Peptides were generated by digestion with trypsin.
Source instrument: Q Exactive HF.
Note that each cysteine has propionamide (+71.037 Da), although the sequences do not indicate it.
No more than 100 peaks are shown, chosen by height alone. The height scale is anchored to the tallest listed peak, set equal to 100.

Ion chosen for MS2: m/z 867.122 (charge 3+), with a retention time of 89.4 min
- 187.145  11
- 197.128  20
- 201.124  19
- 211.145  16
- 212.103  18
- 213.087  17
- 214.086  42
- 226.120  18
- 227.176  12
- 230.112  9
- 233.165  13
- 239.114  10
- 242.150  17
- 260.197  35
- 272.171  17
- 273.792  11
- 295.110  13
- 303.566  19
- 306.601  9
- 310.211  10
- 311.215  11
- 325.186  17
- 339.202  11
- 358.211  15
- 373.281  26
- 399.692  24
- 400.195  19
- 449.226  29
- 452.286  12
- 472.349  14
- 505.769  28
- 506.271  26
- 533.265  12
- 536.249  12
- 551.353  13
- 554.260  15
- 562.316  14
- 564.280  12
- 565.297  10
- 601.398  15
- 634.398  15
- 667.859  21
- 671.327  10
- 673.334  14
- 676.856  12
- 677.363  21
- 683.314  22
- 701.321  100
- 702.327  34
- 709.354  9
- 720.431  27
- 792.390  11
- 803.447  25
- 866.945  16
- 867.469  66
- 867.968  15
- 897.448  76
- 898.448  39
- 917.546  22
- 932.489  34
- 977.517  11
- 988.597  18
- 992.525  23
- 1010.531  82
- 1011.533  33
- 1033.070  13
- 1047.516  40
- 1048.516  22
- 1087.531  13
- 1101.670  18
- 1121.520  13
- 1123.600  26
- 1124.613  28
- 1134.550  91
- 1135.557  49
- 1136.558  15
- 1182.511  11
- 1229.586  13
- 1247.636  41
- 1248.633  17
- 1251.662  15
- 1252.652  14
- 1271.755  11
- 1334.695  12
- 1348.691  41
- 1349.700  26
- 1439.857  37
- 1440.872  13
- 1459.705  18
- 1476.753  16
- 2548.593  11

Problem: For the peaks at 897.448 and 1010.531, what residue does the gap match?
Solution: For a gap of 113.083, the match is leucine or isoleucine (L/I), with residue mass 113.084.

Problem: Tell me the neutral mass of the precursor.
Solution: 2598.344 Da, obtained as 3 × (m/z − 1.00728).

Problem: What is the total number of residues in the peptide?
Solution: 23 residues in total.

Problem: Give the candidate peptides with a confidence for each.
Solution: HTDSLFPVLLQTLSDESDEVILK, 99%

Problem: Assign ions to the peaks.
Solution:
* 260.197 = y2
* 373.281 = y3
* 187.145 = y3^2
* 472.349 = y4
* 601.398 = y5
* 803.447 = y7
* 932.489 = y8
* 1047.516 = y9
* 1134.550 = y10
* 1247.636 = y11
* 1348.691 = y12
* 1476.753 = y13
* 239.114 = b2
* 554.260 = b5
* 701.321 = b6
* 399.692 = b7^2
* 897.448 = b8
* 449.226 = b8^2
* 1010.531 = b9
* 505.769 = b9^2
* 1123.600 = b10
* 562.316 = b10^2
* 1251.662 = b11
* 676.856 = b12^2
* 1459.705 = y13-NH3
* 536.249 = b5-H2O
* 683.314 = b6-H2O
* 992.525 = b9-H2O
* 1334.695 = b12-H2O
* 667.859 = b12-H2O^2
* 673.334 = a6
* 197.128 = PV internal
* 201.124 = SL internal
* 212.103 = QT-H2O internal
* 227.176 = LL internal
* 230.112 = QT internal
* 242.150 = LQ internal
* 310.211 = PVL internal
* 358.211 = LFP internal
* 551.353 = PVLLQ internal
* 400.195 = b7^2+i
* 506.271 = b9^2+i
* 702.327 = b6+i
* 898.448 = b8+i
* 1011.533 = b9+i
* 1048.516 = y9+i
* 1124.613 = b10+i
* 1135.557 = y10+i
* 1136.558 = y10+2i
* 1248.633 = y11+i
* 1349.700 = y12+i

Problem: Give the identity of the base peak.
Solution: The ion observed at m/z 701.321 is b6. It represents the first 6 residues (HTDSLF), charge 1+.

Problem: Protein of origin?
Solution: Protein VAC14 homolog (VAC14, A2VE70), residues 440 to 462.

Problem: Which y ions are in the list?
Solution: y2, y3, y4, y5, y7, y8, y9, y10, y11, y12 and y13.

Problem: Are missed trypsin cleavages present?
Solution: No missed sites.